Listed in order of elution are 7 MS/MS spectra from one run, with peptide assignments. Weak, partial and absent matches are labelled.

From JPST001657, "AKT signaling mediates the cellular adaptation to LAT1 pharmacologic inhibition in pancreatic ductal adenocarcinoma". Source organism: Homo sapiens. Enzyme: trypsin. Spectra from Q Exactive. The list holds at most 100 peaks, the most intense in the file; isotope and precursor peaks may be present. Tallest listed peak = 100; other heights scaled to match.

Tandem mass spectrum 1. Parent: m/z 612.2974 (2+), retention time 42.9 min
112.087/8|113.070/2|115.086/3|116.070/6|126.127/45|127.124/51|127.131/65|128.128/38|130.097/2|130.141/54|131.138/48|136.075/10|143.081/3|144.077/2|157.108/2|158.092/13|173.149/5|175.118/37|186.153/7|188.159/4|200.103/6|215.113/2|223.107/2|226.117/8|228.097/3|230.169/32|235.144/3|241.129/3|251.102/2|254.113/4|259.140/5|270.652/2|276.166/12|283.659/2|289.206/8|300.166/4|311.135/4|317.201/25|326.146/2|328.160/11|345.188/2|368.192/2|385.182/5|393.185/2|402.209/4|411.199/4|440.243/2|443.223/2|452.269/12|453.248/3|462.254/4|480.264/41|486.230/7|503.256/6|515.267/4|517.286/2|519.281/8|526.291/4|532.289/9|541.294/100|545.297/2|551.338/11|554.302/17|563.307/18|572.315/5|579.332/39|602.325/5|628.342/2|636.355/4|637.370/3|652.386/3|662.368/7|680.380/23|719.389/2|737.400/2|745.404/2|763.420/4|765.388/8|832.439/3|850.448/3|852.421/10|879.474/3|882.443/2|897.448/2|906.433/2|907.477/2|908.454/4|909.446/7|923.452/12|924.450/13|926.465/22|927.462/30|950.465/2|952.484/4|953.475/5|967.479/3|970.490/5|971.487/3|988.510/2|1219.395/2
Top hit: (+229.16)-SYVTTS(+79.97)TR (85%); or (+229.16)-SYVTT(+79.97)STR (15%)
Error: +0.4 ppm; Order taken from the database: T5-S6
Labelled peaks (best match): reporter at 127.13 | reporter at 130.14 | reporter at 127.12 | reporter at 131.14 | reporter at 126.13 | b2 at 480.26 | b3 at 579.33 | reporter at 128.13 | y1 at 175.12 | cleaved tag at 230.17 | b1 at 317.20 | b4 at 680.38 | prec-H3PO4++ at 563.31 | y1-NH3 at 158.09 | y2 at 276.17 | a2 at 452.27 | a3 at 551.34 | immonium Y at 136.08 | immonium R-NH3 at 112.09 | a1 at 289.21 | b4-H2O at 662.37 | y2-NH3 at 259.14 | b2-H2O at 462.25 | b5-H2O at 763.42 | a4 at 652.39 | b6-H3PO4 at 850.45 | y3-H3PO4 at 345.19 | y1-H2O at 157.11

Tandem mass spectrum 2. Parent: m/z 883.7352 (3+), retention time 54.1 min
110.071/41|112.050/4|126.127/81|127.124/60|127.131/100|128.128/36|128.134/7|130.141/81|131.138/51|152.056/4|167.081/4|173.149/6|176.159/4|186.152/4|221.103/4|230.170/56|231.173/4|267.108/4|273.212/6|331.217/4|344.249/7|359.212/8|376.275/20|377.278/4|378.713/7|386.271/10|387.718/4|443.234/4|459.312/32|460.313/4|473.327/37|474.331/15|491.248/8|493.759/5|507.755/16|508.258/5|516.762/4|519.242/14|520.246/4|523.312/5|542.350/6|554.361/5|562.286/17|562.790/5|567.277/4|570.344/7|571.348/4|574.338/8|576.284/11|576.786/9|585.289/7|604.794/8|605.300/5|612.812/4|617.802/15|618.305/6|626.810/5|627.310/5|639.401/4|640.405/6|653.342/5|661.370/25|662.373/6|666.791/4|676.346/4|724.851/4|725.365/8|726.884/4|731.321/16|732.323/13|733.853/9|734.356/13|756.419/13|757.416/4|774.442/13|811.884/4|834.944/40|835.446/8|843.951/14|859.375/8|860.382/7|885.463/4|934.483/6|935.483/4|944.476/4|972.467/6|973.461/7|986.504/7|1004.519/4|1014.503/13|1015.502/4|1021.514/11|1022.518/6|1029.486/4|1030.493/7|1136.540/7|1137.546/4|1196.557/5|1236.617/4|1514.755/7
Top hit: (+229.16)-RVS(+79.97)SDEEHTVDSC(+57.02)ISDM(+15.99)K(+229.16) (45%); or (+229.16)-RVSS(+79.97)DEEHTVDSC(+57.02)ISDM(+15.99)K(+229.16) (45%); or (+229.16)-RVSSDEEHT(+79.97)VDSC(+57.02)ISDM(+15.99)K(+229.16) (5%)
Labelled peaks (best match): reporter at 127.13 | reporter at 126.13 | reporter at 130.14 | reporter at 127.12 | cleaved tag at 230.17 | reporter at 131.14 | immonium H at 110.07 | reporter at 128.13 | y2-CH4SO at 459.31 | y4-CH4SO at 661.37 | y1 at 376.28 | b7-H3PO4++ at 507.76 | b11-H3PO4++ 13C at 734.36 | b5-H3PO4 at 756.42 | b7-H3PO4 at 1014.50 | b8-H3PO4++ at 576.28 | y7-CH4SO at 1021.51 | b1 at 386.27 | b11-H3PO4++ at 733.85 | b8-H3PO4++ 13C at 576.79 | y4 at 725.37 | y3-CH4SO at 574.34 | reporter at 128.13 | y8-CH4SO at 1136.54 | b5-H3PO4++ at 378.71 | y6-CH4SO at 934.48 | y4-CH4SO 13C at 662.37 | y7-CH4SO 13C at 1022.52 | y2 at 523.31 | b9-H3PO4++ at 626.81 | b7-H3PO4++ 13C at 508.26 | b9-H3PO4++ 13C at 627.31 | b3-H3PO4 at 554.36 | b7-H3PO4 13C at 1015.50 | b9-H2O++ at 666.79 | b10-H3PO4++ at 676.35 | b6-H3PO4++ at 443.23 | y8-CH4SO 13C at 1137.55 | cleaved tag 13C at 231.17 | b5-H3PO4 13C at 757.42 | b6-H3PO4 at 885.46 | y1 13C at 377.28 | y2-CH4SO 13C at 460.31 | y6-CH4SO 13C at 935.48

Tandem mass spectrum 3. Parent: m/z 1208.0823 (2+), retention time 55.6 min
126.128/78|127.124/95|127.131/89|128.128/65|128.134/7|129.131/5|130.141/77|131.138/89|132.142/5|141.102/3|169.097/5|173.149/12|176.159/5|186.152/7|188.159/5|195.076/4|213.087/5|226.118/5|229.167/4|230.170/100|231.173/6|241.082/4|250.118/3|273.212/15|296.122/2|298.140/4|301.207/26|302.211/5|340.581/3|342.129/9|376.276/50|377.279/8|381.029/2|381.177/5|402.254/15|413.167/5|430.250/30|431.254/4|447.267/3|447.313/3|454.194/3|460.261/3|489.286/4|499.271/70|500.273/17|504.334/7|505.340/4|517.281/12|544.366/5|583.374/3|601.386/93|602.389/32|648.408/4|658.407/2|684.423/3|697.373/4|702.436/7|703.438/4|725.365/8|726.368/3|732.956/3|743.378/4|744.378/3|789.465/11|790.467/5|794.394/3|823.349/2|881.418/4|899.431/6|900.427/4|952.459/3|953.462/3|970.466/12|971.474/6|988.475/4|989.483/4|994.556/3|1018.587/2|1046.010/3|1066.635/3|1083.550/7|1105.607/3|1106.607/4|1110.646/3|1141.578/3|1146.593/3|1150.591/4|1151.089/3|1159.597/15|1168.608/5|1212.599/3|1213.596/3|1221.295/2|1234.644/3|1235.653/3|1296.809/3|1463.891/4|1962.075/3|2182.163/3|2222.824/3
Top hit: (+229.16)-AESPES(+79.97)SAIESTQSTPQK(+229.16) (40%); or (+229.16)-AESPESS(+79.97)AIESTQSTPQK(+229.16) (30%); or (+229.16)-AES(+79.97)PESSAIESTQSTPQK(+229.16) (15%)
Labelled peaks (best match): cleaved tag at 230.17 | reporter at 127.12 | y3 at 601.39 | reporter at 127.13 | reporter at 131.14 | reporter at 126.13 | reporter at 130.14 | b3-H2O at 499.27 | reporter at 128.13 | y1 at 376.28 | y3 13C at 602.39 | b2 at 430.25 | b1 at 301.21 | b3-H2O 13C at 500.27 | a1 at 273.21 | a2 at 402.25 | b3 at 517.28 | b8-H3PO4 at 970.47 | y5 at 789.47 | y1 13C at 377.28 | b5-H2O at 725.37 | b9-H3PO4 at 1083.55 | y4 at 702.44 | y2 at 504.33 | reporter at 128.13 | cleaved tag 13C at 231.17 | b7-H3PO4 at 899.43 | b8-H3PO4 13C at 971.47 | b1 13C at 302.21 | y5 13C at 790.47 | reporter 13C at 132.14 | reporter at 129.13 | internal-PQ at 226.12 | a3 at 489.29 | b2 13C at 431.25 | b7-H3PO4 13C at 900.43 | y4 13C at 703.44 | y8 13C at 1106.61 | y2 13C at 505.34 | b5 at 743.38 | b10-H3PO4 13C at 1213.60 | y8 at 1105.61 | b5 13C at 744.38 | b10-H3PO4 at 1212.60 | y4-H2O at 684.42 | y9 13C at 1235.65 | y9 at 1234.64 | y3-H2O at 583.37 | b5-H2O 13C at 726.37

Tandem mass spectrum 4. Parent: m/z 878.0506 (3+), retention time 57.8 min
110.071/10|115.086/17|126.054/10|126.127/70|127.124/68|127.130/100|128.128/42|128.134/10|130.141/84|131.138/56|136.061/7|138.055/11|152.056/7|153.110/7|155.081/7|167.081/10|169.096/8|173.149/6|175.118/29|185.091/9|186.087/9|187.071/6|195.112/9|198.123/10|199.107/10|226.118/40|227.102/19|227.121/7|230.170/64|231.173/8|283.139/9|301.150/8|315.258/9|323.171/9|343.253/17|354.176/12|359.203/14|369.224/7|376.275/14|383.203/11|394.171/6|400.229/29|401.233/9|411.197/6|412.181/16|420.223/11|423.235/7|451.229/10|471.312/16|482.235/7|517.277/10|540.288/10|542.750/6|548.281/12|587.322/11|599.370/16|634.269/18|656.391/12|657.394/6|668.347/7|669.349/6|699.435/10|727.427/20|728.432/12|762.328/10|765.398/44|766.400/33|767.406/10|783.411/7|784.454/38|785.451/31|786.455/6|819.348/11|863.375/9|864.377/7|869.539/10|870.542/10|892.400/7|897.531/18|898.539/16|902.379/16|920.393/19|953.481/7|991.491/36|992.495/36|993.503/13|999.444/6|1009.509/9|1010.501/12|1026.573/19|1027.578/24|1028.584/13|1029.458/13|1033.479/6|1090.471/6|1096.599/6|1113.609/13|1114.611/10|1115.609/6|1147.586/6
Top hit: (+229.16)-EC(+57.02)DQGTLSASLNPS(+79.97)NSESSPSR (40%); or (+229.16)-EC(+57.02)DQGTLSASLNPSNSESS(+79.97)PSR (25%); or (+229.16)-EC(+57.02)DQGTLSASLNPSNS(+79.97)ESSPSR (10%); or (+229.16)-EC(+57.02)DQGTLSASLNPSNSES(+79.97)SPSR (5%)
Labelled peaks (best match): reporter at 127.13 | reporter at 130.14 | reporter at 126.13 | reporter at 127.12 | cleaved tag at 230.17 | reporter at 131.14 | reporter at 128.13 | y1 at 175.12 | b6 at 920.39 | b3 at 634.27 | b6-H2O at 902.38 | y3 at 359.20 | y10-H3PO4 at 1029.46 | b5 at 819.35 | reporter at 128.13 | b4 at 762.33 | y8 at 863.38 | cleaved tag 13C at 231.17 | a6 at 892.40 | y8 13C at 864.38 | b7 at 1033.48

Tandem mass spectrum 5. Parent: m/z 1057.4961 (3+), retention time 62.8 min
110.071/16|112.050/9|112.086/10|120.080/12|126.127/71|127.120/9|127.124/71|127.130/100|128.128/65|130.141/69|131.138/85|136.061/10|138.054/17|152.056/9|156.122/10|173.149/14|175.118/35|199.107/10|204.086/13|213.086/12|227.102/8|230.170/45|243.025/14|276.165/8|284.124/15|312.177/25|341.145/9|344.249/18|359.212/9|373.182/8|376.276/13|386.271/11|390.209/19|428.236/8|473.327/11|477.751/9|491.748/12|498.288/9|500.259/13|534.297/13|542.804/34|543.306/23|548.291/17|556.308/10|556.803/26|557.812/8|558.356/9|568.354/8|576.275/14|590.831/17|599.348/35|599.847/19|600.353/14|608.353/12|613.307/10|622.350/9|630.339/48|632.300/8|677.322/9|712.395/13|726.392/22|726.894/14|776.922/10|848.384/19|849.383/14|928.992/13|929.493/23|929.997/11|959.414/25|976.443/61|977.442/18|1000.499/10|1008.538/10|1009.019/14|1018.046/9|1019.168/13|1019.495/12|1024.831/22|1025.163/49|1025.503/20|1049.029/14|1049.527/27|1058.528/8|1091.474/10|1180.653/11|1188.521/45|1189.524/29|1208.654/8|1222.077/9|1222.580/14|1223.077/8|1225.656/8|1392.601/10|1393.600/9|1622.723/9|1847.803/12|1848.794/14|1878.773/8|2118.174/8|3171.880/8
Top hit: (+229.16)-REDS(+79.97)RGSLIPEGATGFPDQGNTGENTR (80%); or (+229.16)-REDSRGS(+79.97)LIPEGATGFPDQGNTGENTR (15%)
Labelled peaks (best match): reporter at 127.13 | reporter at 131.14 | reporter at 126.13 | reporter at 127.12 | reporter at 130.14 | reporter at 128.13 | y9 at 976.44 | prec-H3PO4+++ 13C at 1025.16 | b3 at 630.34 | y11 at 1188.52 | cleaved tag at 230.17 | y1 at 175.12 | y11 13C at 1189.52 | b18-H3PO4++ 13C at 1049.53 | b8-H3PO4++ at 556.80 | y9-NH3 at 959.41 | b11-H3PO4++ at 726.39 | prec-H3PO4+++ at 1024.83 | prec-H3PO4+++ 13C2 at 1025.50 | y3 at 390.21 | y8 at 848.38 | y9 13C at 977.44 | internal-PEG at 284.12 | y5 at 576.28 | y8 13C at 849.38 | b11-H3PO4++ 13C at 726.89 | b18-H3PO4++ at 1049.03 | y24-H3PO4++ 13C at 1222.58 | y18 13C at 1848.79 | b7-H3PO4++ at 500.26 | immonium F at 120.08 | y18 at 1847.80 | b1 at 386.27 | b3-NH3 at 613.31 | y13 at 1392.60 | immonium R-NH3 at 112.09 | y10 at 1091.47 | y13 13C at 1393.60 | internal-PDQ at 341.15 | b2-NH3 at 498.29 | y24-H3PO4++ at 1222.08 | y6 at 677.32 | reporter at 127.12 | y3-NH3 at 373.18 | y2 at 276.17 | b5-H3PO4++ at 428.24 | y24-H3PO4++ 13C2 at 1223.08

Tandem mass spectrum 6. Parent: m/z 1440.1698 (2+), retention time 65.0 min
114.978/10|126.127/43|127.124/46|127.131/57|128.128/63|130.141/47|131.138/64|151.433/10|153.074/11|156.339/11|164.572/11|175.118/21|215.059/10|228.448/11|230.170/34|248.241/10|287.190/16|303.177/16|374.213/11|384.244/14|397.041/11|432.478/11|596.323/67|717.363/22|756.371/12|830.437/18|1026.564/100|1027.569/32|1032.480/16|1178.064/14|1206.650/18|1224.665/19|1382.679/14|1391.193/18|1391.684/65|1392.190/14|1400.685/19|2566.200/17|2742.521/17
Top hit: (+229.16)-GPPDFSSDEEREPT(+79.97)PVLGSGAAAAGR (80%)
Labelled peaks: y12 at 1026.56 | b4 at 596.32 | reporter at 131.14 | reporter at 128.13 | reporter at 127.13 | reporter at 130.14 | reporter at 127.12 | reporter at 126.13 | cleaved tag at 230.17 | y12 13C at 1027.57 | y9 at 717.36 | y1 at 175.12 | y14-H3PO4 at 1206.65 | prec-H3PO4++ at 1391.19 | b8 at 1032.48 | y3 at 303.18 | b1 at 287.19 | b2 at 384.24 | y4 at 374.21

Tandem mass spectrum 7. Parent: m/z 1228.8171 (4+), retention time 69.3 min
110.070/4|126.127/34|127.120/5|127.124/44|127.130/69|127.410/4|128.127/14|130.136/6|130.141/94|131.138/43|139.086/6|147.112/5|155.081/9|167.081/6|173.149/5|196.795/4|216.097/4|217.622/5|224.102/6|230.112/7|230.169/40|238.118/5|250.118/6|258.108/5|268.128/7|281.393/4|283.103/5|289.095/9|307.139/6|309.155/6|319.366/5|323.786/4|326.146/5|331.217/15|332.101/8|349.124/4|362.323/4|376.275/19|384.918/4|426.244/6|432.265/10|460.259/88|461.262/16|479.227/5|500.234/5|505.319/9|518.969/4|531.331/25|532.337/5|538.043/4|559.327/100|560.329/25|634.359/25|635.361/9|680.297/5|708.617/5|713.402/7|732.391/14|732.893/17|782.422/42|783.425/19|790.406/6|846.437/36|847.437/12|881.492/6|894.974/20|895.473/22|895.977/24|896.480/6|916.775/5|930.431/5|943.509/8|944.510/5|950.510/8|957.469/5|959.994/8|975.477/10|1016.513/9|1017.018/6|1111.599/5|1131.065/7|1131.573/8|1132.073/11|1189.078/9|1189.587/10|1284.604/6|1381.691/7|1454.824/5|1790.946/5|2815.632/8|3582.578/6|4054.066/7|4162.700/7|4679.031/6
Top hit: (+229.16)-TEVPGS(+79.97)PAGTEGNC(+57.02)QEATGPSTVDTQNEPLDMK(+229.16)EPDEEK(+229.16) (90%)
Error: -3.4 ppm; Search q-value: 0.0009; Order taken from the database: P4-G5, S6-D24, T25-Q26, N27-E28, P29-D31, M32-K33, P35-D36
Labelled peaks: b3 at 559.33 | reporter at 130.14 | b2 at 460.26 | reporter at 127.13 | reporter at 127.12 | reporter at 131.14 | b6-H3PO4 at 782.42 | cleaved tag at 230.17 | y5 at 846.44 | reporter at 126.13 | b3 13C at 560.33 | y3 at 634.36 | a3 at 531.33 | y11++ 13C2 at 895.98 | y11++ 13C at 895.47 | y11++ at 894.97 | y1 at 376.28 | b6-H3PO4 13C at 783.43 | y8++ 13C at 732.89 | b2 13C at 461.26 | b1 at 331.22 | reporter at 128.13 | y8++ at 732.39 | y5 13C at 847.44 | y15++ 13C2 at 1132.07 | y6 at 975.48 | a2 at 432.27 | y3 13C at 635.36 | internal-PG at 155.08 | y13++ at 1016.51 | internal-C(+57.02)Q at 289.10 | y2 at 505.32 | b8-H3PO4 at 950.51 | y15++ 13C at 1131.57 | internal-GNC(+57.02) at 332.10 | internal-PLDMK(+229.16)E at 943.51 | internal-TQ at 230.11 | y15++ at 1131.07 | b5 at 713.40 | reporter at 130.14 | y13++ 13C at 1017.02 | y11++ 13C3 at 896.48 | internal-PLDMK(+229.16)E 13C at 944.51 | internal-QE at 258.11 | internal-PSTVD at 500.23 | a3 13C at 532.34 | reporter at 127.12 | y6-H2O at 957.47